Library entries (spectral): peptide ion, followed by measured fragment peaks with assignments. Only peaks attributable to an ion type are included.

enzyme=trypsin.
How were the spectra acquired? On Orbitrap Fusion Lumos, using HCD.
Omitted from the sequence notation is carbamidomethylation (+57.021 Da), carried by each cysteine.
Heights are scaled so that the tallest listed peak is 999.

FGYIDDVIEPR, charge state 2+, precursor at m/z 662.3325
120.081,477 Imm-F
136.076,999 Imm-Y
175.120,69 y1+
177.103,60 a2+
205.098,113 b2+
255.146,55 y2-NH3+
272.173,394 y2+
368.162,249 b3+
401.216,80 y3+
514.300,143 y4+
613.369,182 y5+
728.396,185 y6+
843.423,539 y7+
956.506,247 y8+
1119.570,37 y9+
1176.592,55 y10+
Estimated confidence: 99%

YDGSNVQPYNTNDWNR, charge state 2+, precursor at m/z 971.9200
136.076,181 Imm-Y
175.119,139 y1+
358.173,78 internal GSNV
475.242,112 y3+
537.195,58 b5+
590.265,61 y4+
608.268,44 a6+
618.254,48 b6-H2O+
619.240,59 b6-NH3+
636.265,119 b6+
747.300,64 b7-NH3+
805.361,81 y6+
919.402,98 y7+
1162.501,68 y9-NH3+
1179.519,999 y9+
1289.561,44 y10-H2O+
1290.554,133 y10-NH3+
1307.579,179 y10+
1406.651,55 y11+
Estimated confidence: 99%